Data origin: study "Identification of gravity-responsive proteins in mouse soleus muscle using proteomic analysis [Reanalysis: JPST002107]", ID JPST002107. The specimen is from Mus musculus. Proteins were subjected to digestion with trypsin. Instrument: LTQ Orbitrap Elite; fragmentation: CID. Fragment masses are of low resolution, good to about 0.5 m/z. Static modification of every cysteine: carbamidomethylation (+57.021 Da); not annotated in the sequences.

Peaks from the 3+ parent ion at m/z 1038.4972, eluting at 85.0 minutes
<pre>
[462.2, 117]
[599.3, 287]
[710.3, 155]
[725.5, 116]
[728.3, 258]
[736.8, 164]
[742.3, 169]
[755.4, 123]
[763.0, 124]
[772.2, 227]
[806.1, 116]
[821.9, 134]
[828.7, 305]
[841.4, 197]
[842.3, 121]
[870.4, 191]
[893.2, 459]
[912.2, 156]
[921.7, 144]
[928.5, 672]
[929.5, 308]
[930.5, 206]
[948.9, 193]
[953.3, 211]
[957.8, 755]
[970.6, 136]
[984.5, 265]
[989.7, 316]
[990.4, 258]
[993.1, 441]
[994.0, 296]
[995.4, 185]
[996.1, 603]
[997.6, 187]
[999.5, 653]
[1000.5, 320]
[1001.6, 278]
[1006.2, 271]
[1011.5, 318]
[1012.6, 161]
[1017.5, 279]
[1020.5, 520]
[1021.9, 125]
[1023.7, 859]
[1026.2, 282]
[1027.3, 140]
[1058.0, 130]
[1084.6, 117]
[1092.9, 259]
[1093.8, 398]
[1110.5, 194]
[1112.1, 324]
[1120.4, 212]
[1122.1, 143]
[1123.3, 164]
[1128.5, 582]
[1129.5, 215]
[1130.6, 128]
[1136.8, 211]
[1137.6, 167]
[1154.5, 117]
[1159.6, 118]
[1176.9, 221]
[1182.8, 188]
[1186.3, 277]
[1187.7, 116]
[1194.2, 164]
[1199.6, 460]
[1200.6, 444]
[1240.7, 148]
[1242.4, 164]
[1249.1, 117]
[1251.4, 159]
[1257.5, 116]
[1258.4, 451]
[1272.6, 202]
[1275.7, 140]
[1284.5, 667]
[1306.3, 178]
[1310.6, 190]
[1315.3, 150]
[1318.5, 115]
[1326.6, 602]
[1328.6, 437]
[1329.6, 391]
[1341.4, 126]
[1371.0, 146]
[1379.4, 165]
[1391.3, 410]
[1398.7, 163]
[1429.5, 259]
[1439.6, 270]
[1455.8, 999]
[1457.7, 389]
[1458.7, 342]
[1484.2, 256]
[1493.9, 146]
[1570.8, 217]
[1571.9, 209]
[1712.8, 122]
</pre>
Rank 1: KQVEQEKCELQ[Deamidated]AALEEAEASLEHEEGK
Confidence: low
Also possible: KQVEQEKCEIQ[Deamidated]AALEEAEASLEHEEGK (low)
These differ only by I and L, which have the same mass.
Neutral mass: 3112.470 Da
Labelled peaks, assuming the first: 462.2 [y4], 599.3 [y5], 710.3 [y6-H2O], 728.3 [y6], 742.3 [b6], 841.4 [y7], 842.3 [y7 13C], 870.4 [b7], 921.7 [y17++], 928.5 [y8], 929.5 [y8 13C], 948.9 [b16-H2O++], 957.8 [b16++], 996.1 [y26+++], 999.5 [y9], 1000.5 [y9 13C], 1058.0 [b18++], 1084.6 [b19-H2O++], 1093.8 [b19++], 1110.5 [y10-H2O], 1128.5 [y10], 1129.5 [y10 13C], 1159.6 [b9], 1199.6 [y11], 1249.1 [b22-H2O++], 1251.4 [y22++], 1258.4 [b22++], 1272.6 [b10], 1310.6 [y12-H2O], 1315.3 [y23++], 1326.6 [b23++], 1328.6 [y12], 1329.6 [y12 13C], 1391.3 [b24++], 1429.5 [y25++], 1455.8 [b25++], 1457.7 [y13], 1458.7 [y13 13C], 1484.2 [b26++ or y26-H2O++], 1570.8 [y14], 1571.9 [y14 13C], 1712.8 [y16]